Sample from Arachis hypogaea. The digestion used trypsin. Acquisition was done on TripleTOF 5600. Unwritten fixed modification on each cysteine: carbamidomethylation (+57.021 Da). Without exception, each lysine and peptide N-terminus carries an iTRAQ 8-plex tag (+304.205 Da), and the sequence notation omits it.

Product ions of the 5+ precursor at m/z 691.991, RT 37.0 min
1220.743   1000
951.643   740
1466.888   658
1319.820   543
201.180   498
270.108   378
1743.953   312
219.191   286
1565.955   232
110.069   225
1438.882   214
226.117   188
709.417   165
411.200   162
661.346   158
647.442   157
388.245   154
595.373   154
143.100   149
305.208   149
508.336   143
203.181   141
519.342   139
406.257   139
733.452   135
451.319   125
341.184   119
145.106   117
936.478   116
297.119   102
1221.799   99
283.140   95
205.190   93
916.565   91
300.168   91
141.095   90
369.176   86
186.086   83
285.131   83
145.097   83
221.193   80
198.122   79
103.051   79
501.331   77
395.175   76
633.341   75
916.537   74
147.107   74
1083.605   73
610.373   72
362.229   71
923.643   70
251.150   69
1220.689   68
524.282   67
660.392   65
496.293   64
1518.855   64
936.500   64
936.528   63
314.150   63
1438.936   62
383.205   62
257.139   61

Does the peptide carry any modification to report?
No, there is none to report.

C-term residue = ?
The residue is lysine (K).

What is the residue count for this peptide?
It has 23 residues.

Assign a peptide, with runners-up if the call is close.
TLKPGDVFVFPQGQLHFQVNSGK
Certainty: near certain
Alternative assignments: none

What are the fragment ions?
1220.743 = b6, 951.643 = b3, 1466.888 = b8, 1319.820 = b7, 270.108 = int PGD, 1743.953 = y13, 1565.955 = b9, 110.069 = Imm-H, 1438.882 = a8, 226.117 = int PQ, 709.417 = y4, 411.200 = int PQGQ, 661.346 = int PQGQLH, 595.373 = y3, 508.336 = y2, 519.342 = b2, 406.257 = b1, 451.319 = y1, 283.140 = int PQG, 369.176 = int PGDV, 186.086 = int QG, 501.331 = b2-H2O, 916.537 = b19(3+), 1083.605 = y7, 923.643 = a3, 251.150 = int LH, 1220.689 = y8, 524.282 = int PQGQL, 1518.855 = y11, 936.528 = y6

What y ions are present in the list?
y1, y2, y3, y4, y6, y7, y8, y11 and y13.

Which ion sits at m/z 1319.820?
The annotation at m/z 1319.820 is b7, which stands for the first 7 residues (TLKPGDV), charge 1+.